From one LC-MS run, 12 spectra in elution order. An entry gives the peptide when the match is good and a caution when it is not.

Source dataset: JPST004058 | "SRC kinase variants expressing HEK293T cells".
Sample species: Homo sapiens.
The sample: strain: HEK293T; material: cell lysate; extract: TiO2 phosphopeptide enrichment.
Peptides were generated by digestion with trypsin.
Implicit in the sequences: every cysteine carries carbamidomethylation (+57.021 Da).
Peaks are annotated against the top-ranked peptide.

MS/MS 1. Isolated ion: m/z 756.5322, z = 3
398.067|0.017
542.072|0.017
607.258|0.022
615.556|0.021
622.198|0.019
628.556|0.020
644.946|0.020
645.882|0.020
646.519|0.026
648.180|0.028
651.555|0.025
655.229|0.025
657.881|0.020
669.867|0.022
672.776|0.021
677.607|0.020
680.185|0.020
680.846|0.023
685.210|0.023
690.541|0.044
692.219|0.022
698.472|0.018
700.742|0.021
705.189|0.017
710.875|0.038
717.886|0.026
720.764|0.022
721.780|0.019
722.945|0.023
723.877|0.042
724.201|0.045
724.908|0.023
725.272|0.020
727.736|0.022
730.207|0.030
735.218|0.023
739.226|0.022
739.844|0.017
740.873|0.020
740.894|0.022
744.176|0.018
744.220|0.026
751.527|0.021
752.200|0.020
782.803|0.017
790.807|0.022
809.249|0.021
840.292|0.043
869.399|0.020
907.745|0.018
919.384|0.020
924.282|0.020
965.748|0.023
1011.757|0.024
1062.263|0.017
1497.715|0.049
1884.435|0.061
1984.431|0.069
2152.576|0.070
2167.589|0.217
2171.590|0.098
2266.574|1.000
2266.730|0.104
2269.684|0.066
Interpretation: no confident match
Measured neutral mass: 2266.575 Da

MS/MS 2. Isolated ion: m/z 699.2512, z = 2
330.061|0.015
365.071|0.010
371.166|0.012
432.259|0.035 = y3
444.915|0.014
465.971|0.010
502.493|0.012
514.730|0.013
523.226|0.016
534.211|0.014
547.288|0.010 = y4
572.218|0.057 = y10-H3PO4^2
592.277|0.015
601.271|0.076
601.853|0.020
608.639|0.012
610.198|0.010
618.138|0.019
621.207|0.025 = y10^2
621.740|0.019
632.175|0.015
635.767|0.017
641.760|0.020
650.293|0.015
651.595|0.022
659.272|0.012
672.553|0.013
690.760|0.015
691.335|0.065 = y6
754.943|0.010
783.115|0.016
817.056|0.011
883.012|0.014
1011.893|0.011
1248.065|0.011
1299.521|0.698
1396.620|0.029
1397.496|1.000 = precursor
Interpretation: GVS(+79.97)SES(+79.97)SGDREK
Posterior probability: 0.40
Other possibilities: GVS(+79.97)S(+79.97)ESSGDREK (0.25); GVSS(+79.97)ES(+79.97)SGDREK (0.20); anything else (0.15)
Measured neutral mass: 1396.488 Da

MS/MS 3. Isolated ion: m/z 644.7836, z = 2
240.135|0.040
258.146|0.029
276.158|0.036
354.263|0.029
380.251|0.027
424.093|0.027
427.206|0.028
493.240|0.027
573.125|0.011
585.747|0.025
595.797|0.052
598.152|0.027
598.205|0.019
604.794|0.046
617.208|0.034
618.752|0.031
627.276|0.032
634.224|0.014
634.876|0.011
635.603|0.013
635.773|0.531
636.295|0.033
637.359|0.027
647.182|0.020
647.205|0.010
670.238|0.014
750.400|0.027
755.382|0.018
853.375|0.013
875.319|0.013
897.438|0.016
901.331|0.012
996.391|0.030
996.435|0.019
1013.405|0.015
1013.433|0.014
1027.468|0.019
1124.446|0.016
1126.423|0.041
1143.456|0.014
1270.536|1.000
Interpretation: no reliable match
Measured neutral mass: 1287.553 Da

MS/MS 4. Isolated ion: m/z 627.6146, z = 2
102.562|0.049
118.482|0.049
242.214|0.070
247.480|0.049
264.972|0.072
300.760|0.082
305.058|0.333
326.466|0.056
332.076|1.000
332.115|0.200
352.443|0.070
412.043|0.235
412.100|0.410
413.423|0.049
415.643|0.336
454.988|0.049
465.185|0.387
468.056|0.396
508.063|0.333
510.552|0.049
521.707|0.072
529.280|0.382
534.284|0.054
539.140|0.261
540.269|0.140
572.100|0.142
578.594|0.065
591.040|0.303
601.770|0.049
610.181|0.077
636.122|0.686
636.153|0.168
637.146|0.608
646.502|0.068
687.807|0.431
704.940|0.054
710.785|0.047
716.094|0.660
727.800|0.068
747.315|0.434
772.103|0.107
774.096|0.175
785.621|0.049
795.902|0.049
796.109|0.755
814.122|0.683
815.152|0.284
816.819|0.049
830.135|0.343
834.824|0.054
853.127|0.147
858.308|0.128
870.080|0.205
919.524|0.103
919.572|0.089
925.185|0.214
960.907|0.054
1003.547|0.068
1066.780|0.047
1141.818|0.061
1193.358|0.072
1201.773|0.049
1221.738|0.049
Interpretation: unknown
Measured neutral mass: 1253.215 Da

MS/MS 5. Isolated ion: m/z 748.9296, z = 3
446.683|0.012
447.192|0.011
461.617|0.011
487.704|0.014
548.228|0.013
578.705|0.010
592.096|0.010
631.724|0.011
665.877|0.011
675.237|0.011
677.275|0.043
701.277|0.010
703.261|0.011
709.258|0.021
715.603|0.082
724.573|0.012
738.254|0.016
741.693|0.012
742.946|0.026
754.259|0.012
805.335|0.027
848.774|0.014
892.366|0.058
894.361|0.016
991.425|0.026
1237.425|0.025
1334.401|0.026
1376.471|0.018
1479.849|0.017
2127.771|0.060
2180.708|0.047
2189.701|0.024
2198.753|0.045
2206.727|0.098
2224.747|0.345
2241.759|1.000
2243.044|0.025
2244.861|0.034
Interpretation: unidentified
Measured neutral mass: 2243.767 Da

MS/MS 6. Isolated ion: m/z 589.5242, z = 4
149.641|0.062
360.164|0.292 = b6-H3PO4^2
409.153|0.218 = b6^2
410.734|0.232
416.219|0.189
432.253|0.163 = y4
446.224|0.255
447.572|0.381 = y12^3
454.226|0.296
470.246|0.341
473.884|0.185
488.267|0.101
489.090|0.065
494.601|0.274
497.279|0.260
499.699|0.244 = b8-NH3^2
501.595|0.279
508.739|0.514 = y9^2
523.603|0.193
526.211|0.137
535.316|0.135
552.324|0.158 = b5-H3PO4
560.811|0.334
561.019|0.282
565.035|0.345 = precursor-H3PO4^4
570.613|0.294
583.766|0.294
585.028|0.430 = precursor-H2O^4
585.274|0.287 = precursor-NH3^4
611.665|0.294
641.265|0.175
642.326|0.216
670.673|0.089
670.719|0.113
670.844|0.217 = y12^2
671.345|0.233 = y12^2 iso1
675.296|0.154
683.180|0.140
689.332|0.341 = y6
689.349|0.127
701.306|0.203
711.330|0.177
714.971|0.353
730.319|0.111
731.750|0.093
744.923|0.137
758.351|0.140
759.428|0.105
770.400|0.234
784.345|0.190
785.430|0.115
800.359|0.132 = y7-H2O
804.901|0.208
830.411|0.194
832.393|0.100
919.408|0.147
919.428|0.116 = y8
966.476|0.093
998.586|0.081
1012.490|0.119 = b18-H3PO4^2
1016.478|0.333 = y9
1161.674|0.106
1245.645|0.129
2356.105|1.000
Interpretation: T(+79.97)RSPKS(+79.97)PTPVKPTEPCTPSK
Posterior probability: 0.35
Other possibilities: TRS(+79.97)PKS(+79.97)PTPVKPTEPCTPSK (0.30); T(+79.97)RS(+79.97)PKSPTPVKPTEPCTPSK (0.10); anything else (0.25)
Measured neutral mass: 2354.068 Da

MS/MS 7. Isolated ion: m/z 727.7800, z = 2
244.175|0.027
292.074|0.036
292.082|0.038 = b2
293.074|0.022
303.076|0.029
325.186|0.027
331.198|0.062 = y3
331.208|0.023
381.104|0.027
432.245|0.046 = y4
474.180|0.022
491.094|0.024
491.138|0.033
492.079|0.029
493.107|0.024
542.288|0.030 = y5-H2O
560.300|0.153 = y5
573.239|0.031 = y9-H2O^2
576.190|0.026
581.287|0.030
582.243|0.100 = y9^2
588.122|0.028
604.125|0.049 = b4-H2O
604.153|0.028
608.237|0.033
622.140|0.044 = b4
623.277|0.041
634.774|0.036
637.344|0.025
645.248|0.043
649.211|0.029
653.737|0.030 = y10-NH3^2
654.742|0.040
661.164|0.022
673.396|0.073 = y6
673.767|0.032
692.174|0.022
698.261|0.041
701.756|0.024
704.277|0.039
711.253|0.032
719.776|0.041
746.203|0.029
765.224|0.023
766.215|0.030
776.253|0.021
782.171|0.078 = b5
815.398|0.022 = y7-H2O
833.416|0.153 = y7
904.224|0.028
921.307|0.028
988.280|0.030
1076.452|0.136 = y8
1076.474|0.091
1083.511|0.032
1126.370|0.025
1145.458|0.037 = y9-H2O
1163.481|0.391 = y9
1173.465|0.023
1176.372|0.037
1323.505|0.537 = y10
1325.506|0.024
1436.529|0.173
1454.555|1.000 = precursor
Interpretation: MCSY(+79.97)CLQTSPK
Posterior probability: 0.99
Other possibilities: -
Precursor mass error: +0.9 ppm; Explained intensity: 66%; Backbone bonds with an ion: 8 of 10; Measured neutral mass: 1453.545 Da

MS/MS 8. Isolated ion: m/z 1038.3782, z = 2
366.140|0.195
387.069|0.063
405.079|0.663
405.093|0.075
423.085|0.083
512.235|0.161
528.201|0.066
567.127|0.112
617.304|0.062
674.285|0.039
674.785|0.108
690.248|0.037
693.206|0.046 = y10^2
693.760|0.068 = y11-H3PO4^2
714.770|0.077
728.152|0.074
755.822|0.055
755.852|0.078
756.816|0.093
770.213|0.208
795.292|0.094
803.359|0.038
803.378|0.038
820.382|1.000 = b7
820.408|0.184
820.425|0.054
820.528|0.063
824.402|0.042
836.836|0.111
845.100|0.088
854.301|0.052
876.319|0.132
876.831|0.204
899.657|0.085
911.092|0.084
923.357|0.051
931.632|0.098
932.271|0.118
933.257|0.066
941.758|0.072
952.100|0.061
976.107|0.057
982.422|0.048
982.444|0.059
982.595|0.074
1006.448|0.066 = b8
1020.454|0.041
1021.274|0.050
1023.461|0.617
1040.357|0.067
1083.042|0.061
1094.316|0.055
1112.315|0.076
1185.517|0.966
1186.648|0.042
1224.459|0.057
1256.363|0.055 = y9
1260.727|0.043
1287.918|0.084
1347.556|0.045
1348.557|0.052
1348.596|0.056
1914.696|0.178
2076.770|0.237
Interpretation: ELDSFVEWDKM(+15.99)Y(+79.97)GS(+79.97)GH
Posterior probability: 0.50
Other possibilities: anything else (0.50)
Measured neutral mass: 2074.742 Da

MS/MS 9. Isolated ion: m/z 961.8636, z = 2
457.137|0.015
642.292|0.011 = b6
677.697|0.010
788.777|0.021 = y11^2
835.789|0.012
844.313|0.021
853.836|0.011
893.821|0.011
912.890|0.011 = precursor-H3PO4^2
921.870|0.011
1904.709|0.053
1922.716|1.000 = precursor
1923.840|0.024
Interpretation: FAQHGTFEY(+79.97)EY(+79.97)SQR
Posterior probability: 0.25
Other possibilities: FAQHGTFEY(+79.97)EYS(+79.97)QR (0.20); FAQHGTFEYEY(+79.97)S(+79.97)QR (0.15); anything else (0.40)
Measured neutral mass: 1921.713 Da

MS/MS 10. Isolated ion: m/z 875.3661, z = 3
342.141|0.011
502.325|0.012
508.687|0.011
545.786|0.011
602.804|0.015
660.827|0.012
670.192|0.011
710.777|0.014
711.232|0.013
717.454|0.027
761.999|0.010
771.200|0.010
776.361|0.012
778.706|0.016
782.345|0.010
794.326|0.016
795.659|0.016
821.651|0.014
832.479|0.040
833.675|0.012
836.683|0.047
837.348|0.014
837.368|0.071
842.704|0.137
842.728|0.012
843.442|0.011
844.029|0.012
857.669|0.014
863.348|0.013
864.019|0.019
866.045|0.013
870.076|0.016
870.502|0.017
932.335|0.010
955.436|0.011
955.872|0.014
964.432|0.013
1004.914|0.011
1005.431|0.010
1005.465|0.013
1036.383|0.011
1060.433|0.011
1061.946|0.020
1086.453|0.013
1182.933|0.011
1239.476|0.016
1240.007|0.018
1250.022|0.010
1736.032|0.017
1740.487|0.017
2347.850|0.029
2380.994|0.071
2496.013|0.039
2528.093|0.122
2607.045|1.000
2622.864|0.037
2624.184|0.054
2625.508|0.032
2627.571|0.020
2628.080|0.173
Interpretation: unidentified
Measured neutral mass: 2623.076 Da

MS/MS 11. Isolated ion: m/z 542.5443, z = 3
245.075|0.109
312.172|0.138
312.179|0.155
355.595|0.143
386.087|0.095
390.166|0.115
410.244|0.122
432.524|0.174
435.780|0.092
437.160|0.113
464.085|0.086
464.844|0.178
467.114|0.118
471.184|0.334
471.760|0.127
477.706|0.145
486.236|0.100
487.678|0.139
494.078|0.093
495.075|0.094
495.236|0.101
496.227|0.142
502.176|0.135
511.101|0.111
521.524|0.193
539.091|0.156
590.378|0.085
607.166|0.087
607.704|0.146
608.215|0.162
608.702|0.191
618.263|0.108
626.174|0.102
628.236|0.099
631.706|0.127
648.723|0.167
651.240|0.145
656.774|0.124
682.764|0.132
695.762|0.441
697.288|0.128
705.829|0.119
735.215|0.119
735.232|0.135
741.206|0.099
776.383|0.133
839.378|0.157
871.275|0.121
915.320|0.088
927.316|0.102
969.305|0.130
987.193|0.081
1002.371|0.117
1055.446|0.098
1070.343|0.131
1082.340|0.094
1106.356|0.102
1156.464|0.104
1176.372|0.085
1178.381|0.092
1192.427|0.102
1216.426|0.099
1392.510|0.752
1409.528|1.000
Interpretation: unassigned
Measured neutral mass: 1624.611 Da

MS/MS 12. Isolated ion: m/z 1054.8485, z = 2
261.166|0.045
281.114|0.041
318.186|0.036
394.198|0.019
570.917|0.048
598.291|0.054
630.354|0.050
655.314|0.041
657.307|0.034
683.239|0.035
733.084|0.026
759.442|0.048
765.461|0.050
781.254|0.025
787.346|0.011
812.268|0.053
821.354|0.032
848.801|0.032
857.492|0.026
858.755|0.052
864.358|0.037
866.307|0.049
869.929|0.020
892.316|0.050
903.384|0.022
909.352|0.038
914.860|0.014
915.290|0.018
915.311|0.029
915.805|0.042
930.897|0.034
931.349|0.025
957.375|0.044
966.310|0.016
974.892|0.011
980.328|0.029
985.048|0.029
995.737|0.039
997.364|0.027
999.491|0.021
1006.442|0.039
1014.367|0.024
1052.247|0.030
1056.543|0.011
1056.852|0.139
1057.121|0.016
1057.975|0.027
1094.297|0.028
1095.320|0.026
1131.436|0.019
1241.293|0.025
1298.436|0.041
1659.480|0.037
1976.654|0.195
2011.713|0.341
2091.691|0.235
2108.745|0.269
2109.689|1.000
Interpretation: unidentified
Measured neutral mass: 2107.682 Da